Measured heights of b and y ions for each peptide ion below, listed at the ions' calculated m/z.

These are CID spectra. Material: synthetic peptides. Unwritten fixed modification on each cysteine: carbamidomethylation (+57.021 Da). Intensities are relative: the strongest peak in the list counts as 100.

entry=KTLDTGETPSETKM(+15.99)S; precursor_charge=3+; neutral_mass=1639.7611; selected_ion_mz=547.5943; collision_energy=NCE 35
|m/z|Relative intensity|annotation|
|---:|---:|---:|
|172.121|0.1|b3²⁺|
|230.150|1.9|b2|
|253.085|6.2|y2|
|280.158|0.9|b5²⁺|
|306.139|0.9|y5²⁺|
|308.669|0.1|b6²⁺|
|343.234|1.7|b3|
|373.190|4.4|b7²⁺|
|381.180|4.3|y3|
|398.181|100.0|y7²⁺|
|423.714|38.7|b8²⁺|
|448.705|19.7|y8²⁺|
|458.261|8.4|b4|
|472.240|7.4|b9²⁺|
|482.228|15.7|y4|
|513.226|13.6|y9²⁺|
|515.756|9.5|b10²⁺|
|541.737|48.7|y10²⁺|
|559.309|4.0|b5|
|580.278|7.4|b11²⁺|
|592.261|3.2|y11²⁺|
|611.271|7.9|y5|
|616.330|2.5|b6|
|630.801|4.1|b12²⁺|
|694.849|27.3|b13²⁺|
|698.303|15.6|y6|
|706.316|2.6|y13²⁺|
|745.373|20.6|b7|
|756.840|7.5|y14²⁺|
|768.367|42.3|b14²⁺|
|795.355|25.9|y7|
|846.420|67.0|b8|
|896.403|1.3|y8|
|943.473|0.3|b9|
|1025.446|0.2|y9|
|1030.505|1.5|b10|
|1082.467|0.1|y10|
|1159.548|0.2|b11|
|1260.595|0.4|b12|
|1388.690|0.9|b13|

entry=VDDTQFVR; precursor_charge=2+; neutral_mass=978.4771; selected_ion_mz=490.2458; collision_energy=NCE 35
|m/z|Relative intensity|annotation|
|---:|---:|---:|
|175.119|20.0|y1|
|215.103|37.1|b2|
|274.187|20.4|y2|
|275.161|2.3|y4²⁺|
|325.685|0.7|y5²⁺|
|330.130|15.8|b3|
|383.198|2.5|y6²⁺|
|421.256|51.3|y3|
|431.177|17.6|b4|
|440.712|1.6|y7²⁺|
|549.314|35.5|y4|
|559.236|15.2|b5|
|650.362|28.1|y5|
|706.304|9.2|b6|
|765.389|100.0|y6|
|805.373|16.0|b7|
|880.416|28.4|y7|

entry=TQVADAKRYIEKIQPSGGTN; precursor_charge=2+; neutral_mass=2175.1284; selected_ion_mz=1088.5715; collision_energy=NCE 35
|m/z|Relative intensity|annotation|
|---:|---:|---:|
|329.182|0.7|b3|
|348.151|0.3|y4|
|400.219|4.9|b4|
|435.183|1.4|y5|
|515.246|17.1|b5|
|532.236|39.8|y6|
|586.283|1.6|b6|
|638.338|0.7|b11²⁺|
|660.295|17.2|y7|
|702.386|1.5|b12²⁺|
|714.378|1.4|b7|
|758.928|5.6|b13²⁺|
|773.379|4.8|y8|
|795.934|1.1|y14²⁺|
|822.957|31.5|b14²⁺|
|831.452|28.4|y15²⁺|
|870.479|8.6|b8|
|871.483|8.4|b15²⁺|
|901.474|19.1|y9|
|914.999|8.6|b16²⁺|
|924.484|2.2|y17²⁺|
|943.510|8.4|b17²⁺|
|972.021|9.5|b18²⁺|
|974.018|4.9|y18²⁺|
|1022.545|34.4|b19²⁺|
|1030.516|13.8|y10|
|1033.542|6.8|b9|
|1038.048|0.9|y19²⁺|
|1143.600|3.3|y11|
|1146.627|21.6|b10|
|1275.669|37.8|b11|
|1306.664|5.2|y12|
|1403.764|29.6|b12|
|1462.765|7.8|y13|
|1516.848|70.8|b13|
|1590.860|1.1|y14|
|1644.907|100.0|b14|
|1661.897|5.1|y15|
|1741.960|0.3|b15|
|1776.924|1.2|y16|
|1847.961|0.9|y17|
|1947.029|0.6|y18|

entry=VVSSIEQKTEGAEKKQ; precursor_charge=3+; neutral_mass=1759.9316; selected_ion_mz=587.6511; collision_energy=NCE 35
|m/z|Relative intensity|annotation|
|---:|---:|---:|
|199.144|2.6|b2|
|202.137|0.1|y3²⁺|
|275.171|0.5|y2|
|286.176|0.5|b3|
|302.177|0.3|y5²⁺|
|330.687|1.4|y6²⁺|
|373.208|0.5|b4|
|395.209|0.3|y7²⁺|
|403.266|1.3|y3|
|436.248|0.2|b8²⁺|
|445.733|0.8|y8²⁺|
|486.292|0.8|b5|
|509.780|1.9|y9²⁺|
|532.309|1.1|y4|
|573.809|2.0|y10²⁺|
|603.346|0.5|y5|
|615.322|0.3|b12²⁺|
|615.335|0.3|b6|
|638.331|6.3|y11²⁺|
|660.367|2.7|y6|
|679.844|0.5|b13²⁺|
|694.873|4.0|y12²⁺|
|738.389|8.0|y13²⁺|
|743.393|0.7|b7|
|781.905|100.0|y14²⁺|
|789.410|0.7|y7|
|807.938|3.6|b15²⁺|
|831.439|5.9|y15²⁺|
|871.488|0.3|b8|
|890.458|0.6|y8|
|972.536|0.2|b9|
|1018.553|0.1|y9|
|1101.579|0.4|b10|
|1146.611|0.1|y10|
|1158.600|0.1|b11|
|1229.637|0.1|b12|
|1275.654|0.1|y11|
|1358.680|0.1|b13|
|1388.738|0.1|y12|

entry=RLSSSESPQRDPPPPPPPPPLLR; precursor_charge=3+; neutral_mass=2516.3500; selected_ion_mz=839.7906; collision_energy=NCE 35
|m/z|Relative intensity|annotation|
|---:|---:|---:|
|249.674|0.3|y4²⁺|
|266.148|0.1|b5²⁺|
|270.192|0.1|b2|
|288.203|0.1|y2|
|298.200|0.3|y5²⁺|
|357.224|0.3|b3|
|374.185|0.2|b7²⁺|
|395.253|1.9|y7²⁺|
|401.287|0.3|y3|
|443.779|7.4|y8²⁺|
|444.257|7.4|b4|
|486.741|0.3|b9²⁺|
|492.305|5.4|y9²⁺|
|498.340|0.9|y4|
|531.289|0.9|b5|
|540.832|9.0|y10²⁺|
|564.791|2.9|b10²⁺|
|589.358|5.3|y11²⁺|
|595.393|0.9|y5|
|622.305|100.0|b11²⁺|
|637.885|15.5|y12²⁺|
|660.331|4.9|b6|
|670.831|1.2|b12²⁺|
|692.445|2.3|y6|
|695.398|0.6|y13²⁺|
|719.358|0.9|b13²⁺|
|747.363|3.0|b7|
|773.449|0.9|y14²⁺|
|789.498|2.8|y7|
|816.410|1.7|b15²⁺|
|844.416|0.1|b8|
|864.937|0.4|b16²⁺|
|886.004|0.7|y16²⁺|
|886.551|3.9|y8|
|913.463|1.4|b17²⁺|
|929.520|6.2|y17²⁺|
|961.990|0.6|b18²⁺|
|972.474|1.5|b9|
|983.604|2.5|y9|
|1010.516|0.5|b19²⁺|
|1037.558|0.7|y19²⁺|
|1080.656|5.9|y10|
|1115.584|1.4|b21²⁺|
|1124.590|1.0|y21²⁺|
|1128.576|1.8|b10|
|1172.126|3.3|b22²⁺|
|1177.709|1.3|y11|
|1181.132|0.8|y22²⁺|
|1243.603|16.5|b11|
|1274.762|39.0|y12|
|1340.655|0.1|b12|
|1389.789|0.3|y13|
|1437.708|0.1|b13|
|1534.761|0.1|b14|
|1728.866|0.1|b16|

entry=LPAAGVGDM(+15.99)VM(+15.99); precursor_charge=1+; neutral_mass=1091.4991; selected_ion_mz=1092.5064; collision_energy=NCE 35
|m/z|Relative intensity|annotation|
|---:|---:|---:|
|353.218|1.3|b4|
|410.240|4.3|b5|
|412.157|6.3|y3|
|509.308|26.1|b6|
|527.184|2.7|y4|
|566.330|8.6|b7|
|584.205|16.4|y5|
|681.357|58.5|b8|
|683.274|17.3|y6|
|740.295|48.7|y7|
|811.332|41.4|y8|
|828.392|28.0|b9|
|882.370|21.5|y9|
|927.460|100.0|b10|
|979.422|21.0|y10|

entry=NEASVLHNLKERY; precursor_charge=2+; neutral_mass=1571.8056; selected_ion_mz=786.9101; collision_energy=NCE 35
|m/z|Relative intensity|annotation|
|---:|---:|---:|
|244.093|6.9|b2|
|315.130|8.8|b3|
|338.182|12.5|y2|
|376.190|0.1|b7²⁺|
|402.162|3.9|b4|
|433.212|0.3|b8²⁺|
|467.225|13.6|y3|
|480.257|9.1|y7²⁺|
|501.230|2.2|b5|
|536.799|7.5|y8²⁺|
|553.801|0.6|b10²⁺|
|586.333|7.6|y9²⁺|
|595.320|17.9|y4|
|614.314|3.8|b6|
|618.323|0.8|b11²⁺|
|629.849|12.4|y10²⁺|
|665.367|64.0|y11²⁺|
|696.373|22.2|b12²⁺|
|708.404|17.7|y5|
|729.889|8.7|y12²⁺|
|751.373|15.1|b7|
|822.447|53.6|y6|
|865.416|8.3|b8|
|959.506|100.0|y7|
|978.500|13.1|b9|
|1072.590|69.4|y8|
|1106.595|8.1|b10|
|1171.658|15.2|y9|
|1235.638|2.6|b11|
|1258.690|18.3|y10|
|1329.727|8.5|y11|
|1458.770|0.1|y12|

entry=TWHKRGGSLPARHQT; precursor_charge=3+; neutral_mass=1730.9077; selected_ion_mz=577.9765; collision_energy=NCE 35
|m/z|Relative intensity|annotation|
|---:|---:|---:|
|213.100|1.0|b3²⁺|
|248.124|1.8|y2|
|277.148|0.7|b4²⁺|
|288.134|10.4|b2|
|355.191|25.7|y6²⁺|
|355.198|25.7|b5²⁺|
|383.709|0.2|b6²⁺|
|385.183|2.8|y3|
|411.733|3.8|y7²⁺|
|412.220|3.8|b7²⁺|
|425.193|10.9|b3|
|455.249|0.4|y8²⁺|
|455.736|4.1|b8²⁺|
|512.270|63.8|y10²⁺|
|512.278|63.8|b9²⁺|
|553.288|6.3|b4|
|560.804|17.8|b10²⁺|
|590.321|12.0|y11²⁺|
|596.323|2.2|b11²⁺|
|612.321|5.9|y5|
|654.368|49.2|y12²⁺|
|674.373|4.5|b12²⁺|
|709.374|65.7|y6|
|709.389|65.7|b5|
|722.898|100.0|y13²⁺|
|742.903|19.1|b13²⁺|
|766.411|1.0|b6|
|806.932|5.1|b14²⁺|
|822.458|1.2|y7|
|823.432|3.6|b7|
|909.490|1.2|y8|
|910.464|1.1|b8|
|1023.533|11.4|y10|
|1023.548|11.4|b9|

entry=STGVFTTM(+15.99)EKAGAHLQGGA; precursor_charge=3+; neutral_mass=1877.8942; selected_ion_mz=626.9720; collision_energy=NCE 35
|m/z|Relative intensity|annotation|
|---:|---:|---:|
|189.087|1.6|b2|
|204.098|0.3|y3|
|246.108|1.6|b3|
|327.172|2.5|y7²⁺|
|332.156|0.7|y4|
|345.177|6.5|b4|
|355.683|0.4|y8²⁺|
|445.241|1.2|y5|
|455.249|0.5|y10²⁺|
|492.245|2.2|b5|
|519.770|0.7|y11²⁺|
|549.760|1.0|b10²⁺|
|582.299|3.4|y6|
|585.279|2.7|b11²⁺|
|593.288|3.2|y12²⁺|
|593.293|3.2|b6|
|613.790|1.2|b12²⁺|
|643.812|6.2|y13²⁺|
|649.308|0.2|b13²⁺|
|653.337|0.9|y7|
|694.335|20.0|y14²⁺|
|694.341|20.0|b7|
|710.358|3.1|y8|
|717.838|0.9|b14²⁺|
|767.870|100.0|y15²⁺|
|774.380|1.0|b15²⁺|
|781.395|1.9|y9|
|817.404|9.8|y16²⁺|
|838.409|4.2|b16²⁺|
|841.376|0.3|b8|
|845.914|77.8|y17²⁺|
|866.920|2.3|b17²⁺|
|895.431|4.3|b18²⁺|
|896.438|2.0|y18²⁺|
|909.490|0.3|y10|
|970.419|0.2|b9|
|1038.533|0.1|y11|
|1098.514|0.1|b10|
|1169.551|0.1|b11|
|1185.568|0.1|y12|
|1286.616|0.1|y13|
|1387.663|0.1|y14|
|1534.732|0.1|y15|

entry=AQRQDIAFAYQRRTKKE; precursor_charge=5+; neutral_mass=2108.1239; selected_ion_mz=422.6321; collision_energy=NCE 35
|m/z|Relative intensity|annotation|
|---:|---:|---:|
|148.060|14.0|y1|
|169.104|1.3|y4³⁺|
|178.606|5.7|b3²⁺|
|200.103|27.4|b2|
|202.629|2.6|y3²⁺|
|221.138|0.6|y5³⁺|
|242.635|14.5|b4²⁺|
|253.153|1.0|y4²⁺|
|273.172|0.3|y6³⁺|
|276.155|6.5|y2|
|300.148|87.6|b5²⁺|
|315.858|2.6|y7³⁺|
|331.203|3.3|y5²⁺|
|356.690|90.3|b6²⁺|
|370.212|11.5|y8³⁺|
|392.209|10.4|b7²⁺|
|393.891|21.7|y9³⁺|
|409.254|12.5|y6²⁺|
|465.743|7.1|b8²⁺|
|473.283|1.4|y7²⁺|
|484.263|18.6|b4|
|554.815|16.1|y8²⁺|
|569.301|5.6|b14³⁺|
|585.316|23.3|y14³⁺|
|590.333|100.0|y9²⁺|
|599.290|85.0|b5|
|611.999|4.6|b15³⁺|
|637.350|3.5|y15³⁺|
|646.823|0.8|b11²⁺|
|654.698|4.9|b16³⁺|
|661.399|2.2|y5|
|663.867|73.5|y10²⁺|
|680.036|1.7|y16³⁺|
|699.386|60.8|y11²⁺|
|712.374|8.3|b6|
|755.928|3.2|y12²⁺|
|783.411|1.1|b7|
|813.442|0.8|y13²⁺|
|817.500|0.4|y6|
|1001.516|0.1|b9|

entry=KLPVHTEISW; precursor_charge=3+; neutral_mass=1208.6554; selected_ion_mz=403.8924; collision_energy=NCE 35
|m/z|Relative intensity|annotation|
|---:|---:|---:|
|170.123|0.7|b3²⁺|
|205.097|24.7|y1|
|242.186|0.3|b2|
|288.187|0.5|b5²⁺|
|292.129|8.1|y2|
|338.711|0.5|b6²⁺|
|403.232|0.1|b7²⁺|
|405.213|0.1|y3|
|438.307|0.6|b4|
|459.774|24.8|b8²⁺|
|484.745|0.2|y8²⁺|
|503.290|100.0|b9²⁺|
|534.256|0.1|y4|
|541.287|2.4|y9²⁺|
|575.366|0.3|b5|
|635.304|0.1|y5|
|676.414|0.2|b6|
|772.362|0.1|y6|
|805.457|0.3|b7|
|918.541|0.1|b8|
|968.484|0.1|y8|

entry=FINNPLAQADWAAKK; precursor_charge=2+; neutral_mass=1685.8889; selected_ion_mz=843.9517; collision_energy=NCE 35
|m/z|Relative intensity|annotation|
|---:|---:|---:|
|261.160|2.7|b2|
|275.208|2.9|y2|
|346.245|4.1|y3|
|375.203|5.3|b3|
|395.216|0.2|y7²⁺|
|417.282|6.5|y4|
|459.246|0.3|y8²⁺|
|489.246|10.5|b4|
|551.306|1.1|y10²⁺|
|586.298|4.8|b5|
|599.833|24.5|y11²⁺|
|603.361|49.2|y5|
|656.854|14.8|y12²⁺|
|699.382|7.8|b6|
|713.875|65.1|y13²⁺|
|718.388|17.3|y6|
|770.418|24.2|y14²⁺|
|770.420|24.2|b7|
|789.425|31.0|y7|
|898.478|9.0|b8|
|917.484|34.1|y8|
|969.515|5.2|b9|
|988.521|44.1|y9|
|1084.542|31.8|b10|
|1101.605|13.6|y10|
|1198.658|100.0|y11|
|1270.621|4.5|b11|
|1312.701|12.4|y12|
|1341.659|5.1|b12|
|1412.696|9.1|b13|
|1426.744|11.9|y13|
|1539.828|0.7|y14|
|1540.791|3.8|b14|

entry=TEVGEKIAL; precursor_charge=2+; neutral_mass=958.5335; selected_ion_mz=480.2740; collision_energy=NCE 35
|m/z|Relative intensity|annotation|
|---:|---:|---:|
|203.139|31.1|y2|
|231.098|65.2|b2|
|287.184|0.1|y5²⁺|
|316.223|1.4|y3|
|322.666|0.1|b6²⁺|
|330.166|19.9|b3|
|365.229|5.8|y7²⁺|
|379.208|0.8|b7²⁺|
|387.187|2.5|b4|
|414.727|10.0|b8²⁺|
|429.750|1.4|y8²⁺|
|444.318|5.9|y4|
|516.230|5.6|b5|
|573.361|5.1|y5|
|630.382|49.2|y6|
|644.325|2.1|b6|
|729.451|100.0|y7|
|757.409|18.3|b7|
|828.446|22.2|b8|
|858.493|0.2|y8|